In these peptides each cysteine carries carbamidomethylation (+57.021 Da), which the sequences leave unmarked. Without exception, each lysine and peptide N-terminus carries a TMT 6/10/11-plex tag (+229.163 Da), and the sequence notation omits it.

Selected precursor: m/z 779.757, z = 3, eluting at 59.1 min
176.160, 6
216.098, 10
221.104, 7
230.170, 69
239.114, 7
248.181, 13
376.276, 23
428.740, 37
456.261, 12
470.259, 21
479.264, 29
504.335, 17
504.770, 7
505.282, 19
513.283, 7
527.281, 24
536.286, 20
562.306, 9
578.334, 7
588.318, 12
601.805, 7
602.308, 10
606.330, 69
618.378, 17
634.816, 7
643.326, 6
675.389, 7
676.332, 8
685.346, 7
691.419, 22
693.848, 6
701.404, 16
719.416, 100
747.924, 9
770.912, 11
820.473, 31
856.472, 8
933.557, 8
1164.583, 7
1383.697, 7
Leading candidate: STSTLHTNMTTLTTNQK (confidence 0.99)
Monoisotopic mass: 2336.2412 Da
Share of listed intensity explained: 84%
Bonds covered: 12 of 16
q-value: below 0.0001
Order not fixed by the main ion series: S1-S3
Interpreted peaks: 719.42 = b5, 230.17 = tag ion, 606.33 = b4, 428.74 = b6^2, 820.47 = y5, 479.26 = b7^2, 527.28 = b8-H2O^2, 376.28 = y1, 691.42 = a5, 470.26 = b7-H2O^2, 536.29 = b8^2, 505.28 = b3, 618.38 = y3, 504.34 = y2, 701.40 = b5-H2O, 588.32 = b4-H2O, 602.31 = b9^2 13C, 216.10 = TN internal, 856.47 = b6, 933.56 = y6, 601.81 = b9^2, 578.33 = a4, 221.10 = HT-H2O internal, 239.11 = HT internal, 693.85 = b11-H2O^2, 643.33 = b10-H2O^2

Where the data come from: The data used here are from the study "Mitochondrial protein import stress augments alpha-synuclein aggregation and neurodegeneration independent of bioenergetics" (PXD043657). The specimen is from Mus musculus. Sample conditions: material: spinal cord, Triton X-100 insoluble fraction; extract: 0.5% Triton X-100 insoluble fraction. Digestion protease: trypsin. Instrument for these spectra: Orbitrap Fusion Lumos.